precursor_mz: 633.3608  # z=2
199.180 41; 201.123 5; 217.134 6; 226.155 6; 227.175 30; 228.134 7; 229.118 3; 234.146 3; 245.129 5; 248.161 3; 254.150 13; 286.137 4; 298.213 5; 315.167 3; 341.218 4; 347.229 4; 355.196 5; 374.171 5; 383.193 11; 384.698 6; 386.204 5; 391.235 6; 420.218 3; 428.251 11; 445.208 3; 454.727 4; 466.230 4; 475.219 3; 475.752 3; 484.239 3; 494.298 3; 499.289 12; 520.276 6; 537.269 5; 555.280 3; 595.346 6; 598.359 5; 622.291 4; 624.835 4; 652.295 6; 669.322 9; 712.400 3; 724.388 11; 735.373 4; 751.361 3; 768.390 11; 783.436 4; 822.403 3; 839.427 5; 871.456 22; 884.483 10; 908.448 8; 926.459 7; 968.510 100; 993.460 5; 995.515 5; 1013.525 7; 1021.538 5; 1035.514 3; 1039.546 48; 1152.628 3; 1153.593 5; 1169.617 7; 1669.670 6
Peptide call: LIAPFETFLSK
Assignment confidence: secure
Formula: C62H96N12O16; Calculated mass: 1264.7067 Da; Bond coverage: 9 of 10; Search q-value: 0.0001; Source protein: Vacuolar import and degradation protein 22 (VID22, Q05934); Protein positions: 567-577; Species: Saccharomyces cerevisiae; Observed mass: 1264.707 Da; Stretches of unproven order: S10-K11
Fragment annotation: 199.180 = a2; 201.123 = internal LS; 217.134 = internal PF-CO; 227.175 = b2; 234.146 = y2; 245.129 = internal PF; 298.213 = b3; 347.229 = y3; 374.171 = internal PFE; 445.208 = internal APFE; 475.219 = internal PFET; 475.752 = y8-H2O^2; 494.298 = y4; 520.276 = y9^2; 595.346 = y5; 622.291 = internal PFETF; 724.388 = y6; 735.373 = internal PFETFL; 871.456 = y7; 968.510 = y8; 1021.538 = y9-H2O; 1039.546 = y9; 1152.628 = y10

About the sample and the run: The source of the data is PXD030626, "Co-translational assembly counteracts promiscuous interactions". The sample analysed here came from Saccharomyces cerevisiae. Recorded for this sample: material: affinity pull-down eluate. Proteolysis was carried out with trypsin. Instrument | Orbitrap Fusion Lumos. Charge deconvolution was applied to those fragments whose charge was readable.